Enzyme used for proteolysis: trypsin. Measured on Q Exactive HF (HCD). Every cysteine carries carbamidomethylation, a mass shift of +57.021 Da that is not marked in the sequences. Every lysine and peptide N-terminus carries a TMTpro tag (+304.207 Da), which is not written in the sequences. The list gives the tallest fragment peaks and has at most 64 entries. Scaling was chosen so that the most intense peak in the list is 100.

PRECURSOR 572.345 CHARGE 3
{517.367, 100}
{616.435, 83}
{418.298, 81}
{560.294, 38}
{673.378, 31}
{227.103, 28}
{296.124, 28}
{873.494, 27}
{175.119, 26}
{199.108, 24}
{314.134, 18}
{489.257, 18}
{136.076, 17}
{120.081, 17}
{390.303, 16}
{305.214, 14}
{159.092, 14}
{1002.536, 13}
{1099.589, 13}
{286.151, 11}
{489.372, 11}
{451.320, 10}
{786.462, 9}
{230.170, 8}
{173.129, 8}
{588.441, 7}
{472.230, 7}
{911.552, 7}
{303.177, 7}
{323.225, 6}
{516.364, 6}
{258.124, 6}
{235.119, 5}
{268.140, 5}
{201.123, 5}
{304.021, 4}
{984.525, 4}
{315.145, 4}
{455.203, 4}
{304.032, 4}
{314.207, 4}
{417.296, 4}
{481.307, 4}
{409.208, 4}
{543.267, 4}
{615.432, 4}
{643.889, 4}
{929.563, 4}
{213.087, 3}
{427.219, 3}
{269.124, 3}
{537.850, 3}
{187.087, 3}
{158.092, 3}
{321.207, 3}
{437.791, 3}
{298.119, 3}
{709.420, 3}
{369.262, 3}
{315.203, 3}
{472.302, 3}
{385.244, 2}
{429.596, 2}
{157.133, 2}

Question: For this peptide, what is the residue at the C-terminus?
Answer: That is arginine (R).

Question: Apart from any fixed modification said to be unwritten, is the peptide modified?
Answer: Modifications to report: none.

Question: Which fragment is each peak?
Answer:
175.119: y1 +R
303.177: y2 +Q
489.257: y3 +W
560.294: y4 +A
673.378: y5 +L
786.462: y6 +L
873.494: y7 +S
1002.536: y8 +E
1099.589: y9 +P
418.298: b1 +L
517.367: b2 +V
616.435: b3 +V
929.563: b6 +PES
158.092: y1-NH3
286.151: y2-NH3
472.230: y3-NH3
543.267: y4-NH3
984.525: y8-H2O
911.552: b6-H2O
390.303: a1
489.372: a2
588.441: a3
173.129: internal-SL-CO
199.108: internal-PE-CO
201.123: internal-SL
227.103: internal-PE
258.124: internal-AW
296.124: internal-PES-H2O
314.134: internal-PES
314.207: internal-SLL
315.145: internal-WQ
385.244: internal-SLLA
427.219: internal-PESL
159.092: imm. W
305.214: intact tag

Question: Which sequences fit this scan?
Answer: LVVPESLLAWQR (99%)

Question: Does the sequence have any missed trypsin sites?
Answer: No site was missed.